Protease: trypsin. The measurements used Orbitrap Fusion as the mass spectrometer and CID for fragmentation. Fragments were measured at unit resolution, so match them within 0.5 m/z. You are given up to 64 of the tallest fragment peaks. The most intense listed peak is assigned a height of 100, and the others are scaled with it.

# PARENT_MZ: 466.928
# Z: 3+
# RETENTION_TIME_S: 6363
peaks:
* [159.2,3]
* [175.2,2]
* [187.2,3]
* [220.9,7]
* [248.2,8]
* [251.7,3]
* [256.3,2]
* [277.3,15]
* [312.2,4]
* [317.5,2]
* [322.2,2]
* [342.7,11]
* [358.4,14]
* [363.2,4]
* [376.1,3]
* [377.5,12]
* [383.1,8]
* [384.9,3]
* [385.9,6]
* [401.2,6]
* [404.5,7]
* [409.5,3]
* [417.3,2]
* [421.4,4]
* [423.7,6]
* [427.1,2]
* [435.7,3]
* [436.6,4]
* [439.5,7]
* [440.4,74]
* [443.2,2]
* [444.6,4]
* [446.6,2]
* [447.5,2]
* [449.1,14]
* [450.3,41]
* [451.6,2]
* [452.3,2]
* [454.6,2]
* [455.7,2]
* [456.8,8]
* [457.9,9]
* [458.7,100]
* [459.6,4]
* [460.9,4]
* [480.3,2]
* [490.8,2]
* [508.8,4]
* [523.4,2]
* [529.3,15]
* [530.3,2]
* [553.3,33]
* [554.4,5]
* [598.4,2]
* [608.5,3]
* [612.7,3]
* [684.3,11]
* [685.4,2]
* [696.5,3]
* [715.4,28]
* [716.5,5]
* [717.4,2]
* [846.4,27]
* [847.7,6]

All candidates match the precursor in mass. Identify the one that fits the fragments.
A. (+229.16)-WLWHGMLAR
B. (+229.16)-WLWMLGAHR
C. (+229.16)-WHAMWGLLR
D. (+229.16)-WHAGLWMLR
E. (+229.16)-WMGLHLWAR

Chosen: B ((+229.16)-WLWMLGAHR). b and y ions that find a matching peak: 9 for A, 14 for B, 9 for C, 8 for D and 4 for E.

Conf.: 0.99
Peak labels: 159.2 (Imm-W) | 175.2 (y1+) | 277.3 (y5++) | 312.2 (y2+) | 342.7 (y6++) | 358.4 (b3++) | 423.7 (b4++) | 440.4 (y4+) | 480.3 (b5++) | 508.8 (b6++) | 529.3 (b2+) | 530.3 (b2+ isotope) | 553.3 (y5+) | 554.4 (y5+ isotope) | 684.3 (y6+) | 685.4 (y6+ isotope) | 715.4 (b3+) | 716.5 (b3+ isotope) | 846.4 (b4+)